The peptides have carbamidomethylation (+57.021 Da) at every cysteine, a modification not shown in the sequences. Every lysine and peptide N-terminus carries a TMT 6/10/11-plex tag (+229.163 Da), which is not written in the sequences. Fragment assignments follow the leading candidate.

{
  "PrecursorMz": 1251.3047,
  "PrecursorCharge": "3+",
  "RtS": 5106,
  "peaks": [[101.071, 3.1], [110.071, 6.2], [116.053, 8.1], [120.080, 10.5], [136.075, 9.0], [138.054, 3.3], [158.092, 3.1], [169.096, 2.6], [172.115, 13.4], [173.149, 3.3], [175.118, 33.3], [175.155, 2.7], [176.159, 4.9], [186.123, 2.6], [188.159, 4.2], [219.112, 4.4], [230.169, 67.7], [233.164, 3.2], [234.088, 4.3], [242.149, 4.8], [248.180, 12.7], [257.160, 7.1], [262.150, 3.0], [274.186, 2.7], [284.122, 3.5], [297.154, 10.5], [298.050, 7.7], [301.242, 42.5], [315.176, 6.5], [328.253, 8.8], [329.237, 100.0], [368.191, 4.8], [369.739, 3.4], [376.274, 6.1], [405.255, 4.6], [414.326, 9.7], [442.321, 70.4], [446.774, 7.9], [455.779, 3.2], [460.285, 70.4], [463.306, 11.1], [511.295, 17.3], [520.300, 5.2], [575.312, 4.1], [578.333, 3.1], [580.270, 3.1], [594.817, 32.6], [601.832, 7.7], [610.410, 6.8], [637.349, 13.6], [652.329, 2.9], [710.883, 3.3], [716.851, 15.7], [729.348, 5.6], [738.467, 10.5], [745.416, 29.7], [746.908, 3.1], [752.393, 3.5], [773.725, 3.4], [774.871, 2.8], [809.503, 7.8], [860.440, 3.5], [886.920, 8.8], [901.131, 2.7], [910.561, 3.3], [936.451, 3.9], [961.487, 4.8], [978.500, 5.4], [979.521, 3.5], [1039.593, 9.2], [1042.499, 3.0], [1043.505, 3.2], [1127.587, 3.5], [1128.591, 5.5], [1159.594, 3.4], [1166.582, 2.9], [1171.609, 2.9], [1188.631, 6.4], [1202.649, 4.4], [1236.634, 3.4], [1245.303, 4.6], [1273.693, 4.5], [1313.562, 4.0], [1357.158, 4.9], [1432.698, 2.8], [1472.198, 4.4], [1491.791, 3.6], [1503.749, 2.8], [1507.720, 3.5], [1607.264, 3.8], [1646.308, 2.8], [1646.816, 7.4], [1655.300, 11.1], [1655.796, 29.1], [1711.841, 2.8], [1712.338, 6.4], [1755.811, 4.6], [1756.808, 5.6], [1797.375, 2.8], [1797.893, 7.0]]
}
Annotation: 175.12 y1 +R, 274.19 y2 +V, 460.29 y4 +SV, 575.31 y5 +D, 745.42 y7 +AV, 860.44 y8 +D, 961.49 y9 +T, 1188.63 y11 +AR, 594.82 y11++, 652.33 y12++ +D, 1432.70 y13 +E, 716.85 y13++, 886.92 y16++ +PQD, 936.45 y17++ +V, 1357.16 y24++, 1472.20 y26++ +TE, 1507.72 y27++ +A, 1607.26 y29++ +AQ, 1655.80 y30++ +P, 1712.34 y31++ +L, 329.24 b1 +V, 442.32 b2 +L, 610.41 b4 +PA, 738.47 b5 +Q, 809.50 b6 +A, 1039.59 b8 +TE, 1202.65 b9 +Y, 1273.69 b10 +A, 1491.79 b12 +FA, 1646.82 b28++, 158.09 y1-NH3, 257.16 y2-NH3, 1171.61 y11-NH3, 1755.81 y16-NH3, 301.24 a1, 414.33 a2, 1245.30 parent-H2O+++, 169.10 PA internal, 219.11 AF internal, 297.15 PAQ internal, 368.19 PAQA internal, 101.07 Imm-Q, 120.08 Imm-F, 136.08 Imm-Y, 230.17 tag ion, 1756.81 y16-NH3 iso1
Top hit: VLPAQATEYAFAFIQ[+0.9840]VPQDEDARTDAVDSVVR (75%) / VLPAQATEYAFAFIQVPQDEDARTDAVDSVVR as its M+1 isotope (20%)
The 1 Da shift has two readings: isotope or deamidation.
Source protein: Staphylococcal nuclease domain-containing protein 1 (Snd1, Q78PY7)
Measured neutral mass: 3750.892 Da

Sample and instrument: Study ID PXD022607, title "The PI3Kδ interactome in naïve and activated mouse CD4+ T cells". Material from Mus musculus was analysed. Sample conditions: material: CD4+ T cell blasts; extract: streptavidin affinity purification; mixed: p110δ-AviTag vs control pull-down, unstimulated vs TCR-stimulated. Enzyme: trypsin. Recorded with HCD fragmentation (instrument: Q Exactive Plus).